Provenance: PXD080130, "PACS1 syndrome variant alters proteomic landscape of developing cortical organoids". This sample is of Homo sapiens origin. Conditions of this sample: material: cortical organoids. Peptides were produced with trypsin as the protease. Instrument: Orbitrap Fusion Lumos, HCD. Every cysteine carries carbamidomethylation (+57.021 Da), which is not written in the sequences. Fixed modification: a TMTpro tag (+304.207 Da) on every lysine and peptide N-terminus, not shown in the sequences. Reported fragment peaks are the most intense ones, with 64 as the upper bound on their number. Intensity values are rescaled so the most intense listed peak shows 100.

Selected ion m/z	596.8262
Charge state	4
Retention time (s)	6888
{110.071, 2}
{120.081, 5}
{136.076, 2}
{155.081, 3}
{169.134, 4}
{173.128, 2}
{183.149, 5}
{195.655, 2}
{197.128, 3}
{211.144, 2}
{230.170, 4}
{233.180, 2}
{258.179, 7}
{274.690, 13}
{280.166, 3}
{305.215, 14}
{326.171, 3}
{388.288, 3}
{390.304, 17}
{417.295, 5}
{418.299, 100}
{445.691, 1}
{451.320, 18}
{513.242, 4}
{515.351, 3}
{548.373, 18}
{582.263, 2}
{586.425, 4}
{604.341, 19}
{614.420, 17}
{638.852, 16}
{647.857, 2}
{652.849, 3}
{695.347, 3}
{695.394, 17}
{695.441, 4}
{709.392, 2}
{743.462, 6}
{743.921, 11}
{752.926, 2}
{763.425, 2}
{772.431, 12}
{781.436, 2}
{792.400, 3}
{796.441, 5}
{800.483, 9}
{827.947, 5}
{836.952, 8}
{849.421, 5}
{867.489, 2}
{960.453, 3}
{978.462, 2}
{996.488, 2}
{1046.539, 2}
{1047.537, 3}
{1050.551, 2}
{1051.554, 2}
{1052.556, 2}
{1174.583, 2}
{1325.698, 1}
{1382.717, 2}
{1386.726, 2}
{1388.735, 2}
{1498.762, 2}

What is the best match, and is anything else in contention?
- IPVEGPLS(ph)PSRGDFPK | 0.98

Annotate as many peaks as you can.
451.320 = y1, 548.373 = y2, 274.690 = y2++, 695.441 = y3, 867.489 = y5, 604.341 = y8++, 418.299 = b1, 515.351 = b2, 614.420 = b3, 743.462 = b4, 800.483 = b5, 638.852 = y9-H3PO4++, 695.394 = y10-H3PO4++, 743.921 = y11-H3PO4++, 772.431 = y12-H3PO4++, 836.952 = y13-H3PO4++, 796.441 = b13-H3PO4++, 390.304 = a1, 586.425 = a3, 155.081 = int(GP), 169.134 = int(PV-CO), 183.149 = int(PL-CO), 197.128 = int(PV), 211.144 = int(PL), 326.171 = int(PVE), 513.242 = int(PSRGD), 120.081 = immonium F, 305.215 = tag ion

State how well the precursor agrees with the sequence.
By calculation the m/z is 596.8272, which means an error of -1.7 ppm.